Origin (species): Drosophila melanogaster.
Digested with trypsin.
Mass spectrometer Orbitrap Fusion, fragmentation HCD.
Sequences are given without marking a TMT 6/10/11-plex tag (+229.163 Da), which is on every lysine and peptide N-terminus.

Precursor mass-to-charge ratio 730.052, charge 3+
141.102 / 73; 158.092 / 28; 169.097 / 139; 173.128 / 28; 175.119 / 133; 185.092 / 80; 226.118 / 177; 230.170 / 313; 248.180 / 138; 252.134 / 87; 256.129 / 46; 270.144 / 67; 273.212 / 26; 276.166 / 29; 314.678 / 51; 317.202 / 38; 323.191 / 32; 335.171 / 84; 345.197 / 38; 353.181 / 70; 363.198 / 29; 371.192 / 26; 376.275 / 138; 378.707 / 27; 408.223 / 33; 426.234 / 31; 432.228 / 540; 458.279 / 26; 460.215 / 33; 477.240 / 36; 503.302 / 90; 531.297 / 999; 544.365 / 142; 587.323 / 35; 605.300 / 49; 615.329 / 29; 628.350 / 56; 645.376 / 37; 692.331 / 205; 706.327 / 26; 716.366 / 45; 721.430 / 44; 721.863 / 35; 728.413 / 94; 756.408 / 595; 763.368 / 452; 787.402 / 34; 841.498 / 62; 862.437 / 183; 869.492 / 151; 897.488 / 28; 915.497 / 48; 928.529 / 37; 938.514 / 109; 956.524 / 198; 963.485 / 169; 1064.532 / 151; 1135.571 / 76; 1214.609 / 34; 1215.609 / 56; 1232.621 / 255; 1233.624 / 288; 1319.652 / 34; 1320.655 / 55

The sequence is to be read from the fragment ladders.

The uncharged mass of the precursor at m/z 730.052 (3+) is 2187.134 Da.

From a start of water plus a proton (19.018), the y ions read from the C-terminal end:
y1 175.119: +156.101 = R
y2 276.166: +101.047 = T
y3 363.198: +87.032 = S
y4 477.240: +114.042 = N
y5 605.300: +128.060 = Q
y6 692.331: +87.031 = S
y7 763.368: +71.037 = A
y8 862.437: +99.069 = V
y9 963.485: +101.048 = T
y10 1064.532: +101.047 = T
y11 1135.571: +71.039 = A
y12 1232.621: +97.050 = P
y13 1319.652: +87.031 = S
From the last y ion to the whole peptide (MH+): 868.49 = a stretch of undetermined residues

The b series is read from the N-terminus and starts from a proton (1.007):
b1 317.202: +316.195 = S with the terminal +229.16
b2 432.228: +115.026 = D
b3 531.297: +99.069 = V
b4 628.350: +97.053 = P
b5 756.408: +128.058 = Q
b6 869.492: +113.084 = L/I
b7 956.524: +87.032 = S

The peptide assignment is SDVPQLSPATTVASQNSTR, for which the calculated mass is 2187.133 Da. Caveat: nothing in these steps tells L from I.

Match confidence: secure
Explained peaks: 141.102 -> int(PA-CO); 158.092 -> y1-NH3+; 169.097 -> int(PA); 175.119 -> y1+; 185.092 -> int(SP); 226.118 -> int(PQ); 230.170 -> intact tag; 252.134 -> int(PAT-H2O); 256.129 -> int(SPA); 270.144 -> int(PAT); 276.166 -> y2+; 317.202 -> b1+; 363.198 -> y3+; 371.192 -> int(PATT); 426.234 -> int(PQLS); 432.228 -> b2+; 460.215 -> y4-NH3+; 477.240 -> y4+; 503.302 -> a3+; 531.297 -> b3+; 605.300 -> y5+; 628.350 -> b4+; 692.331 -> y6+; 728.413 -> a5+; 756.408 -> b5+; 763.368 -> y7+; 841.498 -> a6+; 862.437 -> y8+; 869.492 -> b6+; 928.529 -> a7+; 938.514 -> b7-H2O+; 956.524 -> b7+; 963.485 -> y9+; 1064.532 -> y10+; 1135.571 -> y11+; 1214.609 -> y12-H2O+; 1232.621 -> y12+; 1233.624 -> y12+ isotope; 1319.652 -> y13+